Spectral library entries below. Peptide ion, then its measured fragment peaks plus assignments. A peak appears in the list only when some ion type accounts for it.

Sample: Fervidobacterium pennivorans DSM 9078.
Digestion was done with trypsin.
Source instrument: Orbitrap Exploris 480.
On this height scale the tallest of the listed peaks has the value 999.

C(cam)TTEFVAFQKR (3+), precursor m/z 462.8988
120.08: 999 <immonium F>
133.04: 338 <a1>
175.12: 401 <y1>
234.09: 177 <a2>
303.21: 101 <y2>
325.19: 121 <y5++>
378.17: 113 <internal TEF>
431.27: 208 <y3>
578.34: 411 <y4>
649.38: 742 <y5>
748.45: 265 <y6>
895.51: 201 <y7>
Probability correct: 0.99

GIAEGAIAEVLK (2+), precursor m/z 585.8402
129.10: 213 <y1-H2O>
130.09: 47 <y1-NH3>
143.12: 999 <a2>
147.11: 134 <y1>
157.13: 76 <internal IA-CO>
171.11: 569 <b2>
173.09: 199 <internal AE-CO>
185.13: 57 <internal IA>
201.09: 235 <internal AE>
242.15: 267 <b3>
258.11: 120 <internal AEG>
260.20: 106 <y2>
300.16: 61 <internal AEV>
329.14: 63 <internal AEGA>
359.27: 57 <y3>
488.31: 79 <y4>
559.34: 220 <y5>
672.43: 136 <y6>
743.47: 69 <y7>
800.49: 454 <y8>
911.52: 49 <y9-H2O>
929.53: 193 <y9>
1000.56: 309 <y10>
Probability correct: 0.99

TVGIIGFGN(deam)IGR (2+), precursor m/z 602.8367
120.08: 320 <immonium F>
143.12: 210 <internal GI-CO>
171.11: 93 <internal GI>
173.13: 999 <a2>
175.12: 78 <y1>
201.12: 430 <b2>
258.14: 619 <b3>
343.23: 173 <a4>
345.22: 262 <y3>
371.23: 126 <b4>
517.27: 89 <y5>
664.34: 118 <y6>
721.36: 719 <y7>
834.45: 734 <y8>
947.53: 66 <y9>
1004.55: 719 <y10>
Probability correct: 0.98

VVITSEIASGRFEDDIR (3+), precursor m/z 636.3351
120.08: 460 <immonium F>
171.15: 735 <a2>
175.12: 220 <y1>
187.14: 104 <internal IT-CO>
199.14: 471 <b2>
215.14: 115 <internal IT>
216.10: 51 <internal ASG>
288.20: 999 <y2>
403.23: 100 <y3>
639.83: 79 <y11++>
747.86: 219 <y13++>
798.39: 431 <y14++>
854.93: 620 <y15++>
1148.54: 57 <y10-NH3>
Probability correct: 0.99